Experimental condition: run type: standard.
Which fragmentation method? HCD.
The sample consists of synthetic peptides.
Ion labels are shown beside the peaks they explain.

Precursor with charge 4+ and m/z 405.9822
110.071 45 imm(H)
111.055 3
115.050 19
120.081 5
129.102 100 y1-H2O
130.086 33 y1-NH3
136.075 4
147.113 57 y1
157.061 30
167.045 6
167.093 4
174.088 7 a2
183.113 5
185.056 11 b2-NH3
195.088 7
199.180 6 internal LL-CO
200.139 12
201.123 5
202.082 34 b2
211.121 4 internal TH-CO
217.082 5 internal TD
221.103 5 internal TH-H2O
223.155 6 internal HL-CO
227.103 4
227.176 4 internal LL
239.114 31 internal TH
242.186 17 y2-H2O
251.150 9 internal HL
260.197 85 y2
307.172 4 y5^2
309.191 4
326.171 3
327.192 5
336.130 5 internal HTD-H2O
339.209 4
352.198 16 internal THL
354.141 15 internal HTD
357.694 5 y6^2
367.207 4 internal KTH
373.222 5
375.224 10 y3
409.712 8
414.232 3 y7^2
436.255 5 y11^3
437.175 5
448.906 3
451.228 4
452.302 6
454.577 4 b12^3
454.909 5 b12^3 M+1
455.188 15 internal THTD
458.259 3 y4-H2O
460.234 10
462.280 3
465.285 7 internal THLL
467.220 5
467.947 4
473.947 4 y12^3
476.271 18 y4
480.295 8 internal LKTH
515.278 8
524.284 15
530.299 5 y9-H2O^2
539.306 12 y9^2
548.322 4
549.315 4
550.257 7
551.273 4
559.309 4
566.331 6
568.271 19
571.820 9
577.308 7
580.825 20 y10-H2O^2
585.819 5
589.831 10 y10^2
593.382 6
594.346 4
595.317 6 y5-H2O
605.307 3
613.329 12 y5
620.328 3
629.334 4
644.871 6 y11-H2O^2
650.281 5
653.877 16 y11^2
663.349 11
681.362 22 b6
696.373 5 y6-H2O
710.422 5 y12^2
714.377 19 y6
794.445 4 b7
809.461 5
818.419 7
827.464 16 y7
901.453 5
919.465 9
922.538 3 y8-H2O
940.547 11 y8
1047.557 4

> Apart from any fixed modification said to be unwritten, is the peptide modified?
Nope.

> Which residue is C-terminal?
Lysine (K)

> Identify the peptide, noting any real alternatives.
SNLKTHLLTHTDIK, 0.99

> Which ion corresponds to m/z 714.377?
Ion y6 is the peak at m/z 714.377: the last 6 residues (THTDIK), charge 1+.

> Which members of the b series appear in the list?
b2, b6, b7 and b12.

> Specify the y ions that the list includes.
y1, y2, y3, y4, y5, y6, y7, y8, y9, y10, y11 and y12.

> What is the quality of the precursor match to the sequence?
Referenced to the computed m/z of 405.9822, the error is +0.1 ppm.